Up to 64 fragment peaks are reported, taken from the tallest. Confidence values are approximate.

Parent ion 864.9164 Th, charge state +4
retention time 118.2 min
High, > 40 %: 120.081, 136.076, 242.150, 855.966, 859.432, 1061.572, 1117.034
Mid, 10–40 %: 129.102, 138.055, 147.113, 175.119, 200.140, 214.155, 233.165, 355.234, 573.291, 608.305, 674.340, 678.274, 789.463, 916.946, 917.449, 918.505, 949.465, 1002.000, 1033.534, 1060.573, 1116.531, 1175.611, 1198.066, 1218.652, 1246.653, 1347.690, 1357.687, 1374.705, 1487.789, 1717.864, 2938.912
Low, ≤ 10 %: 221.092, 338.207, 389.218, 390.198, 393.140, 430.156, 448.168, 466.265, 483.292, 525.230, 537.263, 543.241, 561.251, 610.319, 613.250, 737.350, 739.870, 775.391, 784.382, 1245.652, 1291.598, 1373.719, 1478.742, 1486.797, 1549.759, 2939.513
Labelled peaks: {"imm. F": 120.081, "imm. Y": 136.076, "y1": 175.119, "int(IQ-CO)": 214.155, "int(YG)": 221.092, "int(IQ)": 242.150, "int(IIQ)": 355.234, "int(IQF)": 389.218, "int(YGGD)": 393.140, "b5-H2O": 430.156, "b5": 448.168, "b6-H2O": 543.241, "b6": 561.251, "y15+++": 573.291, "b7": 674.340, "y12++": 739.870, "y13++": 775.391, "b8-H2O": 784.382, "y6": 789.463, "y15++": 859.432, "y16++": 916.946, "y16++ 13C": 917.449, "y7": 918.505, "b9": 949.465, "y18++": 1002.000, "y8": 1033.534, "y21++": 1116.531, "y21++ 13C": 1117.034, "y22++": 1198.066, "y10": 1218.652, "y11": 1347.690, "y12": 1478.742, "y13": 1549.759, "y15": 1717.864}
Leading candidate: SSTGDIIQFIYGGDGLDPAAMEGKDEPLEFKR - 0.90
Formula: C152H234N38O52S; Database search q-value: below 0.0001; Protein: DNA-directed RNA polymerase III subunit RPC1 (POLR3A, O14802); Residues: 892-923; Residues whose order the peaks leave open: S1-D5, Q8-F9, G12-D14, G15-L16, P18-A19, G23-K24, P27-K31

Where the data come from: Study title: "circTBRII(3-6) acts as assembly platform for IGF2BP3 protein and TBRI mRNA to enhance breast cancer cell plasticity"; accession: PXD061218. The sample is from Homo sapiens. Experimental condition: strain: MDA-MB-231; material: cell lysate; extract: RNA pull-down with biotinylated antisense probe, on-bead tryptic digest. Peptides were produced with trypsin as the protease. Mass spectrometer: Orbitrap Exploris 480. Fragmentation method: HCD.